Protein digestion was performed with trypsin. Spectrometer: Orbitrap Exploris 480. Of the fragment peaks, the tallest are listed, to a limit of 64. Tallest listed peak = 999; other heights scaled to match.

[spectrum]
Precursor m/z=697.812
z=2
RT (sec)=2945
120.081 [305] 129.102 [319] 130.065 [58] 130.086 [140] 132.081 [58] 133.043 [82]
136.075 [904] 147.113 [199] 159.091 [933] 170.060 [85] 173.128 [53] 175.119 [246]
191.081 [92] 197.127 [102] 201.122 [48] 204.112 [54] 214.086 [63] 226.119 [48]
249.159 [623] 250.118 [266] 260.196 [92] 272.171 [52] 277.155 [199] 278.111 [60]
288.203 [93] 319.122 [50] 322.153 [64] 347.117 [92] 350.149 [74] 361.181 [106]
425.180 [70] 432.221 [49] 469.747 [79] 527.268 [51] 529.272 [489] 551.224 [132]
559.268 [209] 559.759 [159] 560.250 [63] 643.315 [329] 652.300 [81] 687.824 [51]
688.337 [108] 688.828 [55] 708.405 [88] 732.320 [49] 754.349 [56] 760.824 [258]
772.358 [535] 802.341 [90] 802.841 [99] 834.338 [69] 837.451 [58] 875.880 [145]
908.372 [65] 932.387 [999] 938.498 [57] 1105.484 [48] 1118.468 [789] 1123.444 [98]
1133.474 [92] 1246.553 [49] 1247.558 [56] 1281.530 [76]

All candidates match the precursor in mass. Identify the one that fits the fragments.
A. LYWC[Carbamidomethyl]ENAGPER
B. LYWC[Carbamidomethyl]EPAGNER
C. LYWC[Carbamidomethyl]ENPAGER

LYWC[Carbamidomethyl]ENPAGER, option C.

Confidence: very high, 99%
Fragment ions:
133.04: Imm-C(cam)
136.08: Imm-Y
159.09: Imm-W
175.12: y1
226.12: internal PAG
249.16: a2
277.16: b2
319.12: internal WC[Carbamidomethyl]-CO
322.15: internal YW-CO
347.12: internal WC[Carbamidomethyl]
350.15: internal YW
361.18: y3
432.22: y4
529.27: y5
551.22: y9-NH3++
643.32: y6
754.35: y7-H2O
772.36: y7
932.39: y8
1118.47: y9
1281.53: y10